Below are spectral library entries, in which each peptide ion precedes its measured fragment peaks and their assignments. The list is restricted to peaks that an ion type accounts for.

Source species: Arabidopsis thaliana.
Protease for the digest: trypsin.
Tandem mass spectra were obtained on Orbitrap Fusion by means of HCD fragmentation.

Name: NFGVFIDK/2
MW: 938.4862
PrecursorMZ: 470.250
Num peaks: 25
84.08 13 imm K-NH3
86.10 14 imm L/I
87.05 14 a1
88.04 24 imm D
120.08 100 imm F
129.10 20 y1-H2O
130.09 15 y1-NH3
147.11 25 y1
157.10 3 GV internal
205.10 5 FG internal
233.16 9 FI-CO internal
234.12 78 a2
244.13 6 y2-H2O
245.09 6 b2-NH3
247.14 3 VF internal
261.16 4 FI internal
262.12 6 b2
262.14 38 y2
302.11 3 b3-NH3
304.17 28 FGV internal
319.14 6 b3
375.22 17 y3
376.19 8 FID internal
522.29 25 y4
678.38 22 y6
Assignment confidence: 99%